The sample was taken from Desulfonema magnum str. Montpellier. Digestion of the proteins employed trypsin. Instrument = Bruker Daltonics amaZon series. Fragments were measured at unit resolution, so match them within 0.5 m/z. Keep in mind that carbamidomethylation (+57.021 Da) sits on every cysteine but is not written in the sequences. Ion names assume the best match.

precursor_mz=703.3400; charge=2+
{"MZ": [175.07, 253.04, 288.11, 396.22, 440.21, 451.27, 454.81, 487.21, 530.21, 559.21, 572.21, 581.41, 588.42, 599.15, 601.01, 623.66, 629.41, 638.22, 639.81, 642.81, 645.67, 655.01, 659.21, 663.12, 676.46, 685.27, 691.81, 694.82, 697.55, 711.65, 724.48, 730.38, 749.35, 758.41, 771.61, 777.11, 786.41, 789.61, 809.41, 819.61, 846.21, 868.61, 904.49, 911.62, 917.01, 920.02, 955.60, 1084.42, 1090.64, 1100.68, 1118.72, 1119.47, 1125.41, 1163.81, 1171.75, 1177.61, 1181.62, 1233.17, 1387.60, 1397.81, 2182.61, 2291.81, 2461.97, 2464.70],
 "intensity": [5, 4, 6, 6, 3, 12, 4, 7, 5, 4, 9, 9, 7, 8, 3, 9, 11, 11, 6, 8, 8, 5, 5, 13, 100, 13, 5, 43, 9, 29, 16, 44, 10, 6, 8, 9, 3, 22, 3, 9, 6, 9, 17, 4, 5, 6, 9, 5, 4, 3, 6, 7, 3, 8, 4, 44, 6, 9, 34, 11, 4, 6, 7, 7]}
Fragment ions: y1+ = 175.07 | y3+ = 451.27 | b6-H2O+ = 599.15 | y5+ = 676.46 | parent-H2O++ = 694.82 | b7+ = 730.38 | y6+ = 789.61 | b8-H2O+ = 809.41 | y7+ = 904.49 | b9+ = 955.60 | y9+ = 1090.64 | b10-H2O+ = 1100.68 | b10+ = 1118.72 | y10+ = 1177.61
Call: LDSGEDLPQYLR (firm, 99%)
Modified residues: none
Calculated mass: 1404.6885 Da
Error: -16.4 ppm
Intensity explained: 45%
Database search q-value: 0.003
Taxon: Desulfonema magnum
Measured neutral mass: 1404.665 Da
Residues the ladder does not order: L1-D2, G4-E5, P8-Q9